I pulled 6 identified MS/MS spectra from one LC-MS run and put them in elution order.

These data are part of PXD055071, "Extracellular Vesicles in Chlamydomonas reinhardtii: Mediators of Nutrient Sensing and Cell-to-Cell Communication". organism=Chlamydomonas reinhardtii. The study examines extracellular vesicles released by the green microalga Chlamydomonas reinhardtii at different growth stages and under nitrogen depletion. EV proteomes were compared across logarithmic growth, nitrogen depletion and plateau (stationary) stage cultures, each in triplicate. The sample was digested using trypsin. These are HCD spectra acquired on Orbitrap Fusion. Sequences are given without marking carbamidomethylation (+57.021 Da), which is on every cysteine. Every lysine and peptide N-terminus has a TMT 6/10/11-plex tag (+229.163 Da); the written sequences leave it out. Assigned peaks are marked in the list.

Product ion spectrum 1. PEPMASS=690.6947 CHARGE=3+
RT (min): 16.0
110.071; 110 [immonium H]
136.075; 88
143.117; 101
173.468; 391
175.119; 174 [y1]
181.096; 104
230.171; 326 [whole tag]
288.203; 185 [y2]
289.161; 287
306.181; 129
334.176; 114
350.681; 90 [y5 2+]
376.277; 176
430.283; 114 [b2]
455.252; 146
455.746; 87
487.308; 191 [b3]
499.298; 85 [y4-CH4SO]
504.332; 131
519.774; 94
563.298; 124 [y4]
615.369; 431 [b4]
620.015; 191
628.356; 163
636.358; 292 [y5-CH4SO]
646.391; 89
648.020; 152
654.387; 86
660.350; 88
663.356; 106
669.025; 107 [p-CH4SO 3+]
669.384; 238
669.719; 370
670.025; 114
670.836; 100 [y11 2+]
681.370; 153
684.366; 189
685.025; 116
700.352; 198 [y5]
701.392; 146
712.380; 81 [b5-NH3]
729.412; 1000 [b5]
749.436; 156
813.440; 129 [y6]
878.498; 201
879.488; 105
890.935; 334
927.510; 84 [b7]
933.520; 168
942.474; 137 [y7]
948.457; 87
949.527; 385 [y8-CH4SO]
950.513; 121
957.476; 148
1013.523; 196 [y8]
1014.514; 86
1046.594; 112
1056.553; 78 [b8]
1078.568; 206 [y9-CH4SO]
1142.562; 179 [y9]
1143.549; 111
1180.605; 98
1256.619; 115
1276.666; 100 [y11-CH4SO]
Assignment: SLGQNPTEAELHQM(+15.99)IR at M+1
Chance of being right: 99%
Other possibilities: none
Molecular formula: C84[13C]4H146N25[15N]O29S | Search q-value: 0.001

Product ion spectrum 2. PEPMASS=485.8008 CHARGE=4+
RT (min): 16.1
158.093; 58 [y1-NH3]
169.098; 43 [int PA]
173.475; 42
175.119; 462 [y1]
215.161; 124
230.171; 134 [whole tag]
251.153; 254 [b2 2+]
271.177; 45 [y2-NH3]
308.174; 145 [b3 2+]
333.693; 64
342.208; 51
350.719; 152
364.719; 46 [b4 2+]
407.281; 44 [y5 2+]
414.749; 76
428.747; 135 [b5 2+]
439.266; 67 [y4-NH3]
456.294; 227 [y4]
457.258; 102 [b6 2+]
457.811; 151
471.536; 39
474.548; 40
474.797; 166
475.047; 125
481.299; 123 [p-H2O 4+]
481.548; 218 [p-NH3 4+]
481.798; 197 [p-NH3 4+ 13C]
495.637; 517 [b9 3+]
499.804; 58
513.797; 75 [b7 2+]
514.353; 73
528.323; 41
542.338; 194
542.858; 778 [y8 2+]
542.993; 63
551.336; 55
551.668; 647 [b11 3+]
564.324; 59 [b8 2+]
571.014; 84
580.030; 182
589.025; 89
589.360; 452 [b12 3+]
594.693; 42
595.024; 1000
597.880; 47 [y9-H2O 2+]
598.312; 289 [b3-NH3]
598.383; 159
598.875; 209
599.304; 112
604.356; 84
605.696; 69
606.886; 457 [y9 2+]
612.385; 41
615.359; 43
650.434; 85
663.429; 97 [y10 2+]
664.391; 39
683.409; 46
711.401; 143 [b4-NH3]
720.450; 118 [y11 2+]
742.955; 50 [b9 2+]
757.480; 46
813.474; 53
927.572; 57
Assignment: RDNIQGITKPAIR
Chance of being right: 99%
Other possibilities: none
Molecular formula: C79[13C]8H152N24[15N]2O23 | Precursor error: +0.4 ppm | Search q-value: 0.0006

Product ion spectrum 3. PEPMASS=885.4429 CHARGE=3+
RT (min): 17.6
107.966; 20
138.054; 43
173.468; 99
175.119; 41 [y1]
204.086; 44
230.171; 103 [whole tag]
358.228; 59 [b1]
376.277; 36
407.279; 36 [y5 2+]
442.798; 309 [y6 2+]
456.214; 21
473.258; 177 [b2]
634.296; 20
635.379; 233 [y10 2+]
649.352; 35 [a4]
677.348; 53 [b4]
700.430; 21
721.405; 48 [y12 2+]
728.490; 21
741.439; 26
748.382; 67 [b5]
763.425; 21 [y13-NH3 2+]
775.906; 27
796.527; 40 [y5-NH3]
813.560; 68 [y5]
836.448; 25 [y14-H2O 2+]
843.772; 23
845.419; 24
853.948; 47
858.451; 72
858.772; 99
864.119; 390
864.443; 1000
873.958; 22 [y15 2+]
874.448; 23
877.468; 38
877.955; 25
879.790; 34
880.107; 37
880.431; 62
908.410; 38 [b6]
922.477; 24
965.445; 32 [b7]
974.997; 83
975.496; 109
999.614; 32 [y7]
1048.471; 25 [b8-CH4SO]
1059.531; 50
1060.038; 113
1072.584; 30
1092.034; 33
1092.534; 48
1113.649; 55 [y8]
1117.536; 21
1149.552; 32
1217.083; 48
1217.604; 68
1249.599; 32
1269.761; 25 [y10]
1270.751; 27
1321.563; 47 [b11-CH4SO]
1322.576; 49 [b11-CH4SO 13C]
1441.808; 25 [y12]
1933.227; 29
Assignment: QN(+0.98)GFACGM(+15.99)TGDGVNDAPALKR
Chance of being right: 99%
Other possibilities: none
Molecular formula: C105[13C]8H182N30[15N]2O37S2 | Precursor error: +2.8 ppm | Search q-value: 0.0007

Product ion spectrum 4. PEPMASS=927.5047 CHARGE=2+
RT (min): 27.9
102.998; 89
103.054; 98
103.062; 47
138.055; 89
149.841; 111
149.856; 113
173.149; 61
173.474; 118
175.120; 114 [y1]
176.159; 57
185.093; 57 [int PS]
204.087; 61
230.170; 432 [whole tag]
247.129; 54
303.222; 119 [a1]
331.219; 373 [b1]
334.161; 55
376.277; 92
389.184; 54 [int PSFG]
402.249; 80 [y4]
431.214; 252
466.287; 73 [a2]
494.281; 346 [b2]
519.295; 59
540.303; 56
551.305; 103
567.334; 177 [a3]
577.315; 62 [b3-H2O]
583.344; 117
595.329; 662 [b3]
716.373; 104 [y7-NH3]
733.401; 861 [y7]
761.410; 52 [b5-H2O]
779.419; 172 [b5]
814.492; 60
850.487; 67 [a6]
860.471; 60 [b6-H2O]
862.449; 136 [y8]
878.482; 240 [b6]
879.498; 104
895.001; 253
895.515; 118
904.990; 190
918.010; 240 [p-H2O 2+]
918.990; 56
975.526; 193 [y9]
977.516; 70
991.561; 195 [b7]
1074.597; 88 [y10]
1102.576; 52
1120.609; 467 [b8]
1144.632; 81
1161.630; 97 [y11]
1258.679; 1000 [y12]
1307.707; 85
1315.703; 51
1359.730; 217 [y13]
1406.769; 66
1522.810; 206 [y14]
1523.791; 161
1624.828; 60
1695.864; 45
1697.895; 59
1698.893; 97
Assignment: TYTPSVIEPSFGIGR at M+1
Chance of being right: 99%
Other possibilities: none
Molecular formula: C82[13C]4H134N19[15N]O25 | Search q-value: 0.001

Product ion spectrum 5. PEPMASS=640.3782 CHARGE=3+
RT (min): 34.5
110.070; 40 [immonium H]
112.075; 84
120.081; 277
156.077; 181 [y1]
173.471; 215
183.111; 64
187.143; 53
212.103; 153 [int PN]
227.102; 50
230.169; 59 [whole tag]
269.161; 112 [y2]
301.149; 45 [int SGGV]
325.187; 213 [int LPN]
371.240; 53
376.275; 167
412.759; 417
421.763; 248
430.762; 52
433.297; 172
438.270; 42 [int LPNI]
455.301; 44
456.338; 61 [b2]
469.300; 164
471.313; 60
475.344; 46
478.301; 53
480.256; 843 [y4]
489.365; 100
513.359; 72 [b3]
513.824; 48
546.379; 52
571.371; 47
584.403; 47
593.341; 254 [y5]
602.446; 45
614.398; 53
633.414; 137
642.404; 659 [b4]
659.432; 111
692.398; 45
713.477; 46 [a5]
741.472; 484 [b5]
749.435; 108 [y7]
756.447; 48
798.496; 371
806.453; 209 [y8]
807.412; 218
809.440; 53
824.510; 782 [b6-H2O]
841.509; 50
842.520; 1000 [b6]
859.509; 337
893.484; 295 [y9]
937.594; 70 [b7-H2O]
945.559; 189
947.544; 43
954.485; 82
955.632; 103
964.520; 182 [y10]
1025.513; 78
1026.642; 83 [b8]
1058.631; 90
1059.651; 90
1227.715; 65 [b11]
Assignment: LLGEVTIASGGVLPNIH
Chance of being right: 99%
Other possibilities: none
Molecular formula: C84[13C]4H148N21[15N]O25 | Precursor error: +1.9 ppm | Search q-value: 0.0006

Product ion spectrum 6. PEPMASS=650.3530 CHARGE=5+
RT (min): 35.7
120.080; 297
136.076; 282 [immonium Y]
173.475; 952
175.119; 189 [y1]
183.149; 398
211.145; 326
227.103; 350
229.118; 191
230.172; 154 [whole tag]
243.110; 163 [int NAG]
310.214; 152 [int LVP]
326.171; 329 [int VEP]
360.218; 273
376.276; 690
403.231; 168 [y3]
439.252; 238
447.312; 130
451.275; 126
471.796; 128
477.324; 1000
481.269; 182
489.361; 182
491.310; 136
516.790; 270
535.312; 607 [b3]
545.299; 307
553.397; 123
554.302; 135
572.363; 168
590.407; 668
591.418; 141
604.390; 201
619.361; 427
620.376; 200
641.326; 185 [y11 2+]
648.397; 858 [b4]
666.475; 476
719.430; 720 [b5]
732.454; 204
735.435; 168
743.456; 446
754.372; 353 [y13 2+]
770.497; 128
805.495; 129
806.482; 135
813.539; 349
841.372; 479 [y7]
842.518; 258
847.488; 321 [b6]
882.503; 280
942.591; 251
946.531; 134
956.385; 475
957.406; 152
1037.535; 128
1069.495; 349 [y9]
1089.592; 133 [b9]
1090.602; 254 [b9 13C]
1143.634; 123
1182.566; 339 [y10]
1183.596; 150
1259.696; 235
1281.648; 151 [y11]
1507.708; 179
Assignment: YAAIAQNAGLVPIVEPEVLLDGEHDIDR at M+1
Chance of being right: 90%
Other possibilities: none
Molecular formula: C142[13C]4H233N36[15N]O46 | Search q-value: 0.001